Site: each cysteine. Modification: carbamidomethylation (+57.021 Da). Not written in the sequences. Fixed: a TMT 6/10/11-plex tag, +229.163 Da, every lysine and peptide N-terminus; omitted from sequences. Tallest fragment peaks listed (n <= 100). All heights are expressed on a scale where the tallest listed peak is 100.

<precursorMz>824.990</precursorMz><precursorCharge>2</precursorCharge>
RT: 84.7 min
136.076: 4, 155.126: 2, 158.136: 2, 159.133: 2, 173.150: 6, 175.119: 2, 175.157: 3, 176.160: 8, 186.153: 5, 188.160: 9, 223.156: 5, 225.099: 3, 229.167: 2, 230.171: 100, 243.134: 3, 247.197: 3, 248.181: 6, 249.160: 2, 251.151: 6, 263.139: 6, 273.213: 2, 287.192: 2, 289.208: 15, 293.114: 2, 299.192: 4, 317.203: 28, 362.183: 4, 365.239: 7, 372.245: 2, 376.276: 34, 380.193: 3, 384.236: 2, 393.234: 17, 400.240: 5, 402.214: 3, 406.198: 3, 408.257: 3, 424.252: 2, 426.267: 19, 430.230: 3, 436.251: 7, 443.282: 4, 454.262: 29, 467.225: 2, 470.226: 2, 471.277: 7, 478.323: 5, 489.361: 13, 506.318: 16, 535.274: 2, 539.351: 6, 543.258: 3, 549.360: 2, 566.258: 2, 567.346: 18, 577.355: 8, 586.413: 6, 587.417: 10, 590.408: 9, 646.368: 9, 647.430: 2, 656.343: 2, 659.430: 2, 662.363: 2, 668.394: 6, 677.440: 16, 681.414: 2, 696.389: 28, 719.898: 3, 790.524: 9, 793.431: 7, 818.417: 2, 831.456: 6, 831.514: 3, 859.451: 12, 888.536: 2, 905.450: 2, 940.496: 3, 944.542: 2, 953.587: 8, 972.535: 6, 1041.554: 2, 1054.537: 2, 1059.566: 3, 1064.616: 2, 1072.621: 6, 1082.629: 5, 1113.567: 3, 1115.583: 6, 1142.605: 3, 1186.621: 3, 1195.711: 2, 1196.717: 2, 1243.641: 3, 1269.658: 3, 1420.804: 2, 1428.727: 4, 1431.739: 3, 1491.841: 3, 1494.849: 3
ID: SHLEYLSTLK
Posterior probability: 99%
Chemical formula: C70[13C]8H127N15[15N]2O21
Share of listed intensity explained: 63%
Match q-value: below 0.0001
Protein: Amino acid transporter heavy chain SLC3A2 (Slc3a2, P10852)
Precursor neutral mass: 1647.965 Da
Order not fixed by the main ion series: none
Peak assignments: 376.276 (y1), 489.361 (y2), 590.408 (y3), 677.440 (y4), 790.524 (y5), 953.587 (y6), 1082.629 (y7), 1195.711 (y8), 317.203 (b1), 454.262 (b2), 567.346 (b3), 696.389 (b4), 859.451 (b5), 430.230 (b5 2+), 972.535 (b6), 1059.566 (b7), 659.430 (y4-H2O), 1064.616 (y7-H2O), 436.251 (b2-H2O), 1041.554 (b7-H2O), 1142.605 (b8-H2O), 289.208 (a1), 426.267 (a2), 539.351 (a3), 668.394 (a4), 831.456 (a5), 944.542 (a6), 223.156 (int. HL-CO), 243.134 (int. LE), 251.151 (int. HL), 293.114 (int. EY), 362.183 (int. HLE-H2O), 380.193 (int. HLE), 406.198 (int. LEY), 543.258 (int. HLEY), 136.076 (Imm-Y), 230.171 (intact tag), 1196.717 (y8 13C)

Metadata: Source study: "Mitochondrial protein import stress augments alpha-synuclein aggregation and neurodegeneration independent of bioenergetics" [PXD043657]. Sample source (organism): Mus musculus. The sample: material: spinal cord, Triton X-100 insoluble fraction; extract: 0.5% Triton X-100 insoluble fraction. Protein digestion was performed with trypsin. The instrument used was Orbitrap Fusion Lumos.